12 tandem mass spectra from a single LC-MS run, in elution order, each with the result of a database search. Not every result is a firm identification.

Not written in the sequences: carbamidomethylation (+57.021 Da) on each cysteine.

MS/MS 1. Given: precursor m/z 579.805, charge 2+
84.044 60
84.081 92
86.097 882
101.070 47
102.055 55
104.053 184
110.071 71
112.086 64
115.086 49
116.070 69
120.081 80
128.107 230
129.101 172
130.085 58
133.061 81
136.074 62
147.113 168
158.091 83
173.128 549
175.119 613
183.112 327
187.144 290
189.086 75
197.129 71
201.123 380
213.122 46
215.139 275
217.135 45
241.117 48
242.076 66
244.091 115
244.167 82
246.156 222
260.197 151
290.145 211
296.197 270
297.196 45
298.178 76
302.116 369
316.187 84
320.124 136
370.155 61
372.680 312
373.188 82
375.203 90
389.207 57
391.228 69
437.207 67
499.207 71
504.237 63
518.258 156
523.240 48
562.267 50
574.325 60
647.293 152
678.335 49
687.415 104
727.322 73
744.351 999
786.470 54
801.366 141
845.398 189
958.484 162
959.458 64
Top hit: VTLTPEE(me)EAR
Estimated probability: 0.45
Could also be: VTLTPEEE(me)AR (0.30); VTLTPE(me)EEAR (0.10)
From protein: L-lactate dehydrogenase A chain (Ldha, P06151); Organism: Mus musculus
Annotated peaks (top candidate):
| m/z | ion |
|---|---|
| 84.044 | imm(E-H2O) |
| 86.097 | imm(L/I) |
| 102.055 | imm(E) |
| 112.086 | imm(R-NH3) |
| 158.091 | y1-NH3 |
| 173.128 | a2 |
| 175.119 | y1 |
| 183.112 | b2-H2O |
| 187.144 | internal-TL-CO |
| 197.129 | internal-TL-H2O |
| 201.123 | b2 |
| 215.139 | internal-TL |
| 246.156 | y2 |
| 296.197 | b3-H2O |
| 298.178 | internal-TLT-H2O |
| 316.187 | internal-TLT |
| 372.680 | y6²⁺ |
| 375.203 | y3 |
| 518.258 | y4 |
| 647.293 | y5 |
| 727.322 | y6-NH3 |
| 744.351 | y6 |
| 845.398 | y7 |
| 958.484 | y8 |

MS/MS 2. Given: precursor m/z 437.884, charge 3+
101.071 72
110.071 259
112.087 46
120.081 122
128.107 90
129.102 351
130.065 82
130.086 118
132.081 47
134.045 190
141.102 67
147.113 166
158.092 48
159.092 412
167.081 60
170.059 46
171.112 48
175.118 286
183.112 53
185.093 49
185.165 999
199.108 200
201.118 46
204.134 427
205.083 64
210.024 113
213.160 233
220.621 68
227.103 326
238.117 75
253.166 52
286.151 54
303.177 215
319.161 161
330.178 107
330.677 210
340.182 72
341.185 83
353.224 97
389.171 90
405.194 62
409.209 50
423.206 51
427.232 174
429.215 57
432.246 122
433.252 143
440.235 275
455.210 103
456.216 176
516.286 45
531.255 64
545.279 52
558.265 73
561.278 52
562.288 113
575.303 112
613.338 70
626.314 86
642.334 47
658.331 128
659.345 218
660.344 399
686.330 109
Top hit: (ac)-IRDMQWHQR
Estimated probability: 0.55
Could also be: none
Annotated peaks:
| m/z | ion |
|---|---|
| 101.071 | imm(Q) |
| 110.071 | imm(H) |
| 112.087 | imm(R-NH3) |
| 128.107 | a1 |
| 158.092 | y1-NH3 |
| 159.092 | imm(W) |
| 175.118 | y1 |
| 220.621 | y3²⁺ |
| 286.151 | y2-NH3 |
| 303.177 | y2 |
| 423.206 | y3-NH3 |
| 427.232 | b3 |
| 440.235 | y3 |
| 558.265 | b4 |
| 626.314 | y4 |
| 658.331 | a5 |
| 686.330 | b5 |

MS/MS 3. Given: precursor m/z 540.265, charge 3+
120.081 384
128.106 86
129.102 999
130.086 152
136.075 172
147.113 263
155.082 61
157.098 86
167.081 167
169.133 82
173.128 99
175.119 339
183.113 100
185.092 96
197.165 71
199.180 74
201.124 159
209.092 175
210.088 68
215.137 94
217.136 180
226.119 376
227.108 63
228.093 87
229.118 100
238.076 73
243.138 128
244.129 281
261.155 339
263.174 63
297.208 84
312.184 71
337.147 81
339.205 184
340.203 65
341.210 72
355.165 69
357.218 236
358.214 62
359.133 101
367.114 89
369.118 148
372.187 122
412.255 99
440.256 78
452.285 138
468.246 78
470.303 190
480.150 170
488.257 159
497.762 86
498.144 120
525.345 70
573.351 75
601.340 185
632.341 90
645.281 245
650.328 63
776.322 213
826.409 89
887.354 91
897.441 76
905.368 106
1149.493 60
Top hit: IDKLMIEMDGTE(-h2o)NK
Estimated probability: 0.45
Could also be: IDKLMIEMD(-h2o)GTENK (0.30); IDKLMIEMDGT(-h2o)ENK (0.15)
Annotated peaks (top candidate):
| m/z | ion |
|---|---|
| 129.102 | y1-H2O |
| 130.086 | y1-NH3 |
| 147.113 | y1 |
| 201.124 | a2 |
| 229.118 | b2 |
| 244.129 | y2-NH3 |
| 261.155 | y2 |
| 339.205 | b3-H2O |
| 355.165 | y3-NH3 |
| 357.218 | b3 |
| 358.214 | internal-LMI |
| 372.187 | y3 |
| 452.285 | b4-H2O |
| 470.303 | b4 |
| 488.257 | internal-DKLM |
| 601.340 | b5 |
| 645.281 | y6 |
| 776.322 | y7 |
| 887.354 | y8-H2O |
| 905.368 | y8 |
| 1149.493 | y10 |

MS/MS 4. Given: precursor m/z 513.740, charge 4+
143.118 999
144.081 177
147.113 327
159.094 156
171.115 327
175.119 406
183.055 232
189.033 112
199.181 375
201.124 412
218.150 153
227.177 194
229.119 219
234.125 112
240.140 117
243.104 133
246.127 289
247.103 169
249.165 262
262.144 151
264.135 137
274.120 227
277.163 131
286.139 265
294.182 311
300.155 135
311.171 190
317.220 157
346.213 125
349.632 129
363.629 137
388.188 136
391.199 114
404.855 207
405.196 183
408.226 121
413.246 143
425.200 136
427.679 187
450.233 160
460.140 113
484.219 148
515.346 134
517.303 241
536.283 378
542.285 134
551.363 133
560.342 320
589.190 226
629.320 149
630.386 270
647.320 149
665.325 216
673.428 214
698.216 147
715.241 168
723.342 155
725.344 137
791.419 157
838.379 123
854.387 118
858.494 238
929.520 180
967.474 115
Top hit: M(ox)D(-h2o)SQEHKICLFEGANFK
Estimated probability: 0.45
Could also be: M(ox)DSQE(-h2o)HKICLFEGANFK (0.25); M(ox)DS(-h2o)QEHKICLFEGANFK (0.15)
From protein: Beta-crystallin B1 (Crybb1, Q9WVJ5); Organism: Mus musculus
Annotated peaks (top candidate):
| m/z | ion |
|---|---|
| 147.113 | y1 |
| 294.182 | y2 |
| 363.629 | b6²⁺ |
| 391.199 | y3-NH3 |
| 408.226 | y3 |
| 427.679 | b7²⁺ |
| 484.219 | b8²⁺ |
| 536.283 | y5 |
| 589.190 | b5 |
| 647.320 | y6-H2O |
| 665.325 | y6 |

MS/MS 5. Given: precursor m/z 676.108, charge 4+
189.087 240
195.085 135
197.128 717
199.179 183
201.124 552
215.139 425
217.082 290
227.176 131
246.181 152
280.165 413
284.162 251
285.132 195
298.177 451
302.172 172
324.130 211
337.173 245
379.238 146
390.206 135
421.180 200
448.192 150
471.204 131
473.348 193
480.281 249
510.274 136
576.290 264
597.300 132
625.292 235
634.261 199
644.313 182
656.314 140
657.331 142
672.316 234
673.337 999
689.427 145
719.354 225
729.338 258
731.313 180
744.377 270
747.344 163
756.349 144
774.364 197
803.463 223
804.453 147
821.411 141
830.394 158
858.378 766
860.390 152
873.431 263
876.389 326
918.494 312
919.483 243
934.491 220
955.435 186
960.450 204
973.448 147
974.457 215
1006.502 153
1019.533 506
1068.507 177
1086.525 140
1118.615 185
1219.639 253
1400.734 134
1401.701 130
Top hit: EIYFHGEPIPVTVTVTN(deam)NTDKVVK
Estimated probability: 0.65
Could also be: EIYFHGEPIPVTVTVTNN(deam)TDKVVK (0.30)
From protein: S-arrestin (Sag, P20443); Organism: Mus musculus
Annotated peaks (top candidate):
| m/z | ion |
|---|---|
| 215.139 | a2 |
| 246.181 | y2 |
| 280.165 | internal-PVT-H2O |
| 284.162 | internal-TVT-H2O |
| 298.177 | internal-PVT |
| 302.172 | internal-TVT |
| 324.130 | internal-HGE |
| 473.348 | y4 |
| 510.274 | y9²⁺ |
| 672.316 | b5-H2O |
| 689.427 | y6 |
| 719.354 | a6 |
| 729.338 | b6-H2O |
| 747.344 | b6 |
| 803.463 | y7 |
| 858.378 | b7-H2O |
| 876.389 | b7 |
| 918.494 | y8 |
| 955.435 | b8-H2O |
| 973.448 | b8 |
| 1019.533 | y9 |
| 1068.507 | b9-H2O |
| 1086.525 | b9 |
| 1118.615 | y10 |
| 1219.639 | y11 |

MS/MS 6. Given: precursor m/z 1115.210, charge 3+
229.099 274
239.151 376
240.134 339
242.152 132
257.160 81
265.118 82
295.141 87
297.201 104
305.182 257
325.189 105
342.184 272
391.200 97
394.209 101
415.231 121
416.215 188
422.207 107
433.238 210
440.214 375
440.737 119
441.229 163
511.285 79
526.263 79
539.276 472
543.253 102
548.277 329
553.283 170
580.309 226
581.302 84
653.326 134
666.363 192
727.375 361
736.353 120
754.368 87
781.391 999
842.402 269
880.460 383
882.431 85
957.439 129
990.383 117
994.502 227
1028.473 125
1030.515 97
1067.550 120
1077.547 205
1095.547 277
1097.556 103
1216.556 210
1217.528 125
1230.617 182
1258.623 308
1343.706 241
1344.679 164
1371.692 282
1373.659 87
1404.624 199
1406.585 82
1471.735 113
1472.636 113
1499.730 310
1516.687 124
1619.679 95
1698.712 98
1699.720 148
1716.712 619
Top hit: unidentified

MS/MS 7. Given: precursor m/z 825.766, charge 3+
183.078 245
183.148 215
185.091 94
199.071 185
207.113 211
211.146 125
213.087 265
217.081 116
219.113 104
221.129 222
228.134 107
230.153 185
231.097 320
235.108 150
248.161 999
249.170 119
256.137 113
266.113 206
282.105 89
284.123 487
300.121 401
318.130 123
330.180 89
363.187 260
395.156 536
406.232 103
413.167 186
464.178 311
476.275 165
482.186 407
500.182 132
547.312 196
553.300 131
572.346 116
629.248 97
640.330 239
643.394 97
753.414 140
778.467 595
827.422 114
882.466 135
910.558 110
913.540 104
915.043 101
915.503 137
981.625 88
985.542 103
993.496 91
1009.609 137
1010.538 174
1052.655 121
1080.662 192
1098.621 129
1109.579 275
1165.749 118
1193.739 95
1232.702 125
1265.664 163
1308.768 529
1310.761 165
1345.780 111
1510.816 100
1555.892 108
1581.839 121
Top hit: (pyro)-EATESFASDPILYRPVAVALDTK
Estimated probability: 0.75
Could also be: none
Annotated peaks:
| m/z | ion |
|---|---|
| 183.078 | b2 |
| 183.148 | internal-PI-CO |
| 185.091 | internal-DP-CO |
| 199.071 | internal-ES-H2O |
| 207.113 | internal-SF-CO |
| 211.146 | internal-PI |
| 213.087 | internal-DP |
| 217.081 | internal-ES |
| 219.113 | internal-FA |
| 230.153 | y2-H2O |
| 231.097 | internal-TE |
| 235.108 | internal-SF |
| 248.161 | y2 |
| 266.113 | b3-H2O |
| 284.123 | b3 |
| 300.121 | internal-SDP |
| 318.130 | internal-TES |
| 363.187 | y3 |
| 395.156 | b4-H2O |
| 413.167 | b4 |
| 476.275 | y4 |
| 482.186 | b5-H2O |
| 547.312 | y5 |
| 629.248 | b6-H2O |
| 643.394 | internal-PILYR |
| 778.467 | y14²⁺ |
| 913.540 | y9 |
| 1232.702 | y11 |
| 1345.780 | y12 |
| 1555.892 | y14 |

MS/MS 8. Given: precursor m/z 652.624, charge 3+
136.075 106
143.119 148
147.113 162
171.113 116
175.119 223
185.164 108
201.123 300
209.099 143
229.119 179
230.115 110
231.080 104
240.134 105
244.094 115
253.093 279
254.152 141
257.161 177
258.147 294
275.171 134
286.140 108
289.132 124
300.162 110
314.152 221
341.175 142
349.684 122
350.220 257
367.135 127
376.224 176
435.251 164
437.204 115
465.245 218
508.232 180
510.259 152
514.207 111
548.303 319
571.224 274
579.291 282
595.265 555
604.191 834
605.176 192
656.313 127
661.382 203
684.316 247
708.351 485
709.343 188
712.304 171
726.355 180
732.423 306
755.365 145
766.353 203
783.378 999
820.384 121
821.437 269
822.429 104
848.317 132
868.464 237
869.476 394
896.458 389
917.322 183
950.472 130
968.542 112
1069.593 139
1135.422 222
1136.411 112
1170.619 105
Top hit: M(ox)ED(-h2o)TEPFSAELLSAMMR
Estimated probability: 0.30
Could also be: M(ox)EDT(-h2o)EPFSAELLSAMMR (0.20); M(ox)E(-h2o)DTEPFSAELLSAMMR (0.15); M(ox)EDTE(-h2o)PFSAELLSAMMR (0.15)
From protein: Guanine nucleotide-binding protein G(o) subunit alpha (Gnao1, P18872); Organism: Mus musculus
Annotated peaks (top candidate):
| m/z | ion |
|---|---|
| 175.119 | y1 |
| 289.132 | y2-NH3 |
| 437.204 | y3 |
| 508.232 | y4 |
| 595.265 | y5 |
| 604.191 | b5 |
| 708.351 | y6 |
| 783.378 | y14-NH3²⁺ |
| 821.437 | y7 |
| 848.317 | b7 |
| 917.322 | b8-H2O |
| 950.472 | y8 |
| 1135.422 | b10 |

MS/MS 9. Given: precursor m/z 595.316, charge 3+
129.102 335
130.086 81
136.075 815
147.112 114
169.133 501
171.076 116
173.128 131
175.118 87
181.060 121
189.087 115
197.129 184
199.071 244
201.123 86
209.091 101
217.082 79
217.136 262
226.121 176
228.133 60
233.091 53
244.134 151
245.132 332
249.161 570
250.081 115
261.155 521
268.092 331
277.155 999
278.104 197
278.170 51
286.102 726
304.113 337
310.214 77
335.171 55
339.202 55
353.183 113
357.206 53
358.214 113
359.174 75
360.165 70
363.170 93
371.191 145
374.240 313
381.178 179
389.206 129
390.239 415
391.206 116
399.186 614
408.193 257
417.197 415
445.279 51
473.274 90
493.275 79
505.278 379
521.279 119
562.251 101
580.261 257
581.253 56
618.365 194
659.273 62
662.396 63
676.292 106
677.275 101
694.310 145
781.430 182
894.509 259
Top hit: (ac)-SSSIYNPVIYIMLNK
Estimated probability: 0.90
Could also be: none
Theoretical neutral mass: 1782.9226 Da; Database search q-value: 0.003; From protein: Rhodopsin (Rho, P15409); Organism: Mus musculus; Stretches of unproven order: S1-S2, P7-V8
Annotated peaks:
| m/z | ion |
|---|---|
| 129.102 | y1-H2O |
| 130.086 | y1-NH3 |
| 136.075 | imm(Y) |
| 147.112 | y1 |
| 169.133 | internal-PV-CO |
| 173.128 | internal-SI-CO |
| 189.087 | a2 |
| 197.129 | internal-PV |
| 199.071 | b2-H2O |
| 201.123 | internal-SI |
| 217.082 | b2 |
| 217.136 | internal-IM-CO |
| 228.133 | internal-LN |
| 245.132 | internal-IM |
| 249.161 | internal-IY-CO |
| 261.155 | y2 |
| 277.155 | internal-IY |
| 286.102 | b3-H2O |
| 304.113 | b3 |
| 310.214 | internal-PVI |
| 358.214 | internal-IML |
| 359.174 | internal-MLN |
| 374.240 | y3 |
| 389.206 | a4 |
| 390.239 | internal-IYI |
| 399.186 | b4-H2O |
| 408.193 | internal-YIM |
| 417.197 | b4 |
| 473.274 | internal-PVIY |
| 505.278 | y4 |
| 521.279 | internal-IYIM |
| 562.251 | b5-H2O |
| 580.261 | b5 |
| 618.365 | y5 |
| 676.292 | b6-H2O |
| 677.275 | b6-NH3 |
| 694.310 | b6 |
| 781.430 | y6 |
| 894.509 | y7 |

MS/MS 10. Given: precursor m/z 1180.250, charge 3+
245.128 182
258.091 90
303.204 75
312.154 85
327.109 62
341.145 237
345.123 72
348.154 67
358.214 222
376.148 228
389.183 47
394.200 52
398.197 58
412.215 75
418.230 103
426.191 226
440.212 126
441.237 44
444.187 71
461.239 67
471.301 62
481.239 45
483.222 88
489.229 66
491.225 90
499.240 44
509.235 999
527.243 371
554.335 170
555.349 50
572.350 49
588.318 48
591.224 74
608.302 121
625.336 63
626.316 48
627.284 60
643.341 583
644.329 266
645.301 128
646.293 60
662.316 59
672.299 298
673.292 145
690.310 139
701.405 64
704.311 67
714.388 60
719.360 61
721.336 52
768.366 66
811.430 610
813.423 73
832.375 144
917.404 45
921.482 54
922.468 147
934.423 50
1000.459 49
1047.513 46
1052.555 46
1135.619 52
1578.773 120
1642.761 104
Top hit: (+26)-LGDNTYPFLLTFPDYLPCSVM(ox)LQPAPQDVGK
Estimated probability: 0.40
Could also be: none
Annotated peaks:
| m/z | ion |
|---|---|
| 245.128 | internal-PF |
| 258.091 | internal-PC |
| 303.204 | y3 |
| 312.154 | b3 |
| 327.109 | internal-PCS-H2O |
| 341.145 | internal-PQD |
| 345.123 | internal-PCS |
| 358.214 | internal-PFL |
| 376.148 | internal-PDY |
| 389.183 | internal-M(ox)LQ |
| 418.230 | y4 |
| 426.191 | b4 |
| 440.212 | internal-PQDV |
| 444.187 | internal-PCSV |
| 461.239 | y9-H2O²⁺ |
| 509.235 | b5-H2O |
| 527.243 | b5 |
| 591.224 | internal-PCSVM(ox) |
| 608.302 | internal-PAPQDV |
| 625.336 | y6-H2O |
| 626.316 | y6-NH3 |
| 643.341 | y6 |
| 662.316 | a6 |
| 672.299 | b6-H2O |
| 673.292 | b6-NH3 |
| 690.310 | b6 |
| 704.311 | internal-PCSVM(ox)L |
| 714.388 | y7 |
| 811.430 | y8 |
| 917.404 | b8-NH3 |
| 921.482 | y9-H2O |
| 922.468 | y9-NH3 |
| 934.423 | b8 |
| 1047.513 | b9 |
| 1052.555 | y10 |
| 1642.761 | y15 |

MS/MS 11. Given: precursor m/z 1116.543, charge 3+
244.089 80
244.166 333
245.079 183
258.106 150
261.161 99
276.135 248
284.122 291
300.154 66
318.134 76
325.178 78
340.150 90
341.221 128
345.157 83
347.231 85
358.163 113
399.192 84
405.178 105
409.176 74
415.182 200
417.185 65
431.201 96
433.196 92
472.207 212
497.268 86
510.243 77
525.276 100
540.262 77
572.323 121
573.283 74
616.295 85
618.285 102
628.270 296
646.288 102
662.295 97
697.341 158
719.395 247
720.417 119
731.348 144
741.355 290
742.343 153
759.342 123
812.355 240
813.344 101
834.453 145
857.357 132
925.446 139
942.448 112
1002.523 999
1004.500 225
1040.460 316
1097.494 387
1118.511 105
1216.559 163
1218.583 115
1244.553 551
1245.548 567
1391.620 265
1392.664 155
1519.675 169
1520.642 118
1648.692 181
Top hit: (ac)-VFVHGDDLDGFFQEIDENILPADFGGTLPK
Estimated probability: 0.40
Could also be: none
Annotated peaks:
| m/z | ion |
|---|---|
| 244.166 | y2 |
| 261.161 | a2 |
| 284.122 | internal-PAD |
| 405.178 | internal-FQE |
| 525.276 | b4 |
| 697.341 | b6 |
| 719.395 | y7 |
| 812.355 | b7 |
| 925.446 | b8 |
| 1002.523 | y10 |
| 1040.460 | b9 |
| 1097.494 | b10 |
| 1216.559 | a11 |
| 1244.553 | b11 |
| 1245.548 | b11 isotope |
| 1391.620 | b12 |
| 1519.675 | b13 |

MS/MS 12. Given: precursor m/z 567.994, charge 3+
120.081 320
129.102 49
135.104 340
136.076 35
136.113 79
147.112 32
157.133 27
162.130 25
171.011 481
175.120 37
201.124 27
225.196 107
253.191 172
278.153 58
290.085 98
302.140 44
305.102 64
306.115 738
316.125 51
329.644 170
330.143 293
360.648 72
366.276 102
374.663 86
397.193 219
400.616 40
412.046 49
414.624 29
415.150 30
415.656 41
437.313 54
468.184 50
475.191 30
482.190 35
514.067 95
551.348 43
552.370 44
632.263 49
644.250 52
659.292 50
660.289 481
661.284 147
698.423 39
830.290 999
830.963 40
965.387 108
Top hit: (+26)-ILLANFLAQTEALMK
Estimated probability: 0.40
Could also be: none
Annotated peaks:
| m/z | ion |
|---|---|
| 120.081 | imm(F) |
| 129.102 | y1-H2O |
| 147.112 | y1 |
| 225.196 | a2 |
| 253.191 | b2 |
| 278.153 | y2 |
| 366.276 | b3 |
| 437.313 | b4 |
| 698.423 | b6 |

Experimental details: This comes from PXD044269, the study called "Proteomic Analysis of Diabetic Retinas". The sample comes from Mus musculus. Recorded for this sample: strain: C57BL/6J; material: retina; extract: global proteome (no glycan enrichment). Proteolysis was carried out with trypsin. The spectra come from LTQ Orbitrap Velos, and fragmentation was by HCD.